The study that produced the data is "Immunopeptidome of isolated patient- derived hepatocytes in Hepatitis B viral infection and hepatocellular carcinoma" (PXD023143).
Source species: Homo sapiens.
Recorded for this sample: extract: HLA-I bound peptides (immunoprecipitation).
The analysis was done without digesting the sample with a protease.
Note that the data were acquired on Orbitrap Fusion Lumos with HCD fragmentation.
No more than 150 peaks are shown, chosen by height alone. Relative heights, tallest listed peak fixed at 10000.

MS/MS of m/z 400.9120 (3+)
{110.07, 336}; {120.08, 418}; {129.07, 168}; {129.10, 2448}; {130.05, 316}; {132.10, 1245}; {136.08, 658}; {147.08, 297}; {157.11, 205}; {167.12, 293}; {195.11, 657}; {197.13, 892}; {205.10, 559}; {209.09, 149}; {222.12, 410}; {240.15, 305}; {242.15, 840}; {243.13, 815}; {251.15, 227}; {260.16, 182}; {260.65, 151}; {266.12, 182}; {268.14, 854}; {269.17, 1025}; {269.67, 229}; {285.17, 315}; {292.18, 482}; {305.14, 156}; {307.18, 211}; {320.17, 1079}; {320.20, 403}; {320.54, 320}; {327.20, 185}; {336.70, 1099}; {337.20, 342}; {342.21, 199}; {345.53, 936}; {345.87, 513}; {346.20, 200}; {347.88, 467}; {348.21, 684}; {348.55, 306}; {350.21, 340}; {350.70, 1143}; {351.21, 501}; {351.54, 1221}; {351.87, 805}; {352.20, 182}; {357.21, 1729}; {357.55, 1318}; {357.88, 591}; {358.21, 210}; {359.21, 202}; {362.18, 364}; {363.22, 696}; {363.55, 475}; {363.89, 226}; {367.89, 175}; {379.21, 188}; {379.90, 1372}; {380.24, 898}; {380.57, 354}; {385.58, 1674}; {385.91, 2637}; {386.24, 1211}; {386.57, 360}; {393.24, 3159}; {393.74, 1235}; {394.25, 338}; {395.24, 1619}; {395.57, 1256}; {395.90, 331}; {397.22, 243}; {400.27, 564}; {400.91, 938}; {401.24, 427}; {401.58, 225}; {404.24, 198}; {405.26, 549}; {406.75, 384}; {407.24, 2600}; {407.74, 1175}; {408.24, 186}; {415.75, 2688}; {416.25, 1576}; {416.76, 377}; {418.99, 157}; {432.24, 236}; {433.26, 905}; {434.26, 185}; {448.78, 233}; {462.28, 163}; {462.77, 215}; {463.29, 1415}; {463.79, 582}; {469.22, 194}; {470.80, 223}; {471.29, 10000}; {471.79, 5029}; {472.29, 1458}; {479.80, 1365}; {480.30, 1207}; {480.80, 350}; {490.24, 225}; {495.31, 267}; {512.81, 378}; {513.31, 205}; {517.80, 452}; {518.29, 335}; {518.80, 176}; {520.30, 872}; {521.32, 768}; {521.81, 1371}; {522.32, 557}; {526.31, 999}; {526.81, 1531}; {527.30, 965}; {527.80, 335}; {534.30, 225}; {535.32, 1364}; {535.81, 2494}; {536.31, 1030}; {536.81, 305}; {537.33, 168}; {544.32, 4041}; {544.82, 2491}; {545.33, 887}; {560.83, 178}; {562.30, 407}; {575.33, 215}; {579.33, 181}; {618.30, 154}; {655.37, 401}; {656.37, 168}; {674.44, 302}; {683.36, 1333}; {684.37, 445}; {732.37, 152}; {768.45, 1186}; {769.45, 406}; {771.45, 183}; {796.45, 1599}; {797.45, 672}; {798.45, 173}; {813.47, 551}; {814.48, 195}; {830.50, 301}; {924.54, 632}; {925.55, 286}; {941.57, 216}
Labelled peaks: 132.10 y1 +L; 260.16 y2 +Q; 268.14 b2 +(pyro)-QR; 537.33 b4 +LR; 269.17 b4 2+; 350.70 b5 2+ +Y; 813.47 b6 +I; 407.24 b6 2+; 941.57 b7 +K; 471.29 b7 2+; 535.32 b8 2+ +Q; 242.15 y2-H2O; 243.13 y2-NH3; 363.22 b3-H2O; 520.30 b4-NH3; 260.65 b4-NH3 2+; 683.36 b5-NH3; 796.45 b6-NH3; 924.54 b7-NH3; 462.28 b7-H2O 2+; 462.77 b7-NH3 2+; 526.31 b8-H2O 2+; 526.81 b8-NH3 2+; 240.15 a2; 395.24 parent-NH3 3+; 400.91 parent 3+; 433.26 int. LRY; 136.08 immonium Y; 269.67 b4 2+ isotope; 395.57 parent-NH3 3+ isotope; 395.90 parent-NH3 3+ 2nd isotope; 401.24 parent 3+ isotope; 401.58 parent 3+ 2nd isotope; 407.74 b6 2+ isotope; 408.24 b6 2+ 2nd isotope; 434.26 int. LRY isotope; 471.79 b7 2+ isotope; 472.29 b7 2+ 2nd isotope; 527.30 b8-NH3 2+ isotope; 684.37 b5-NH3 isotope; 797.45 b6-NH3 isotope; 798.45 b6-NH3 2nd isotope; 814.48 b6 isotope; 925.55 b7-NH3 isotope
Top hit: (pyro)-QRLRYIKQL
Assignment confidence: 0.99
Monoisotopic mass: 1199.7139 Da
Precursor mass error: +0.2 ppm
Intensity explained: 40%
Backbone bonds with an ion: 6 of 8
Organism: Homo sapiens
Neutral mass: 1199.714 Da
Order not fixed by the main ion series: Q1-R2, L3-R4